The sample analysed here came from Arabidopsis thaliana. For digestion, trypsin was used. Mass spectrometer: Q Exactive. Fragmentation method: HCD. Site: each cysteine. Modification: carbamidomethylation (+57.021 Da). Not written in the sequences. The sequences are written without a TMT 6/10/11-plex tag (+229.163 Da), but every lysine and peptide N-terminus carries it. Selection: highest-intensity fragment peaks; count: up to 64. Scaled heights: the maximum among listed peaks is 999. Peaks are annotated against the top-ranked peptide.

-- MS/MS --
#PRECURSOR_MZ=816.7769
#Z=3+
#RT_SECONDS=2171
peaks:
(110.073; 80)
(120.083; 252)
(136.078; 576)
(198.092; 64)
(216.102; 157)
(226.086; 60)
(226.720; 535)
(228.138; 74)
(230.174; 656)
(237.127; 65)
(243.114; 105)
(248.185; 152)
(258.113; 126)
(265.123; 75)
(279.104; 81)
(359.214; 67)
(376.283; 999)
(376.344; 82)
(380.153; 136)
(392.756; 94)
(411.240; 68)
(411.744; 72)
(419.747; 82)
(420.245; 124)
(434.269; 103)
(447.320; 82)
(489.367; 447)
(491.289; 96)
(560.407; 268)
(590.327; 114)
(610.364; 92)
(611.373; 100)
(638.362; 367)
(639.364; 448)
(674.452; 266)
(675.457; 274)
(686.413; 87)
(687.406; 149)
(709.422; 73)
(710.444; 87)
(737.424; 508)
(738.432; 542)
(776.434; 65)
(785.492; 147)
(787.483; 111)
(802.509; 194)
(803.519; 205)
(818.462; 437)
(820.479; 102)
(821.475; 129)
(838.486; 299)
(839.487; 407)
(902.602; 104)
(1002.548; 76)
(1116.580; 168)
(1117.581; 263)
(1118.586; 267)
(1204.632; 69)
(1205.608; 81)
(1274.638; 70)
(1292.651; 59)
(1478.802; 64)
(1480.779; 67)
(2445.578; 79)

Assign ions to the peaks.
y1 +K: 376.283
y2 +I: 489.367
y3 +A: 560.407
y4 +N: 674.452
y5 +Q: 802.509
b2 +GF: 434.269
b3 +G: 491.289
b4 +F: 638.362
b5 +V: 737.424
b6 +T: 838.486
b8 +YD: 1116.580
y5-NH3: 785.492
b6-H2O: 820.479
a4: 610.364
internal TYD: 380.153
immonium F: 120.083
immonium Y: 136.078
cleaved tag: 230.174

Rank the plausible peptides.
GFGFVTYDSSQEVQNAIK
Estimated probability: 99%

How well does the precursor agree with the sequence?
theoretical_mz=816.7652; error=+14.3 ppm.

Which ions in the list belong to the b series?
b2, b3, b4, b5, b6 and b8.

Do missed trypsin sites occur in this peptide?
No, none.